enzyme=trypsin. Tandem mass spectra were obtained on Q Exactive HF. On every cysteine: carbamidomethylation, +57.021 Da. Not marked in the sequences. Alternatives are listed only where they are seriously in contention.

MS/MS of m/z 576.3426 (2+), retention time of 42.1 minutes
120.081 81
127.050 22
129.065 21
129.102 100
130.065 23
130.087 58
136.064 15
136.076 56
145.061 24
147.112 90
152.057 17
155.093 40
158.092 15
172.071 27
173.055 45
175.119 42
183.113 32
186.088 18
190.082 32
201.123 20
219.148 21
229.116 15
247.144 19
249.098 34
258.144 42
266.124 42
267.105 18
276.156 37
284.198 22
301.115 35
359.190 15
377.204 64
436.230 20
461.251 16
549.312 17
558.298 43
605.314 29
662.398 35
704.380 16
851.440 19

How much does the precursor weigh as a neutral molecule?
With 1.00728 as the proton mass, (m/z − 1.00728) × 2 = 1150.671 Da.

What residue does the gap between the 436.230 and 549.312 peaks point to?
It works out to 113.082, which fits leucine or isoleucine (L/I) (residue mass 113.084).

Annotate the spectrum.
y1 +K 147.112, y2 +E 276.156, y3 +T 377.204, b2 +HQ 266.124, b4 +AV 436.230, b5 +I 549.312, b6 +L 662.398, y1-H2O 129.102, y1-NH3 130.087, y2-H2O 258.144, y3-H2O 359.190, b2-NH3 249.098, internal AVI 284.198

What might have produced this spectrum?
1. HQAVILLTEK, high, 99%

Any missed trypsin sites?
There are none.

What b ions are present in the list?
b2, b4, b5 and b6.

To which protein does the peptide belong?
Universal stress protein (PMI1611, B4EYJ6, Proteus mirabilis), residues 64 to 73.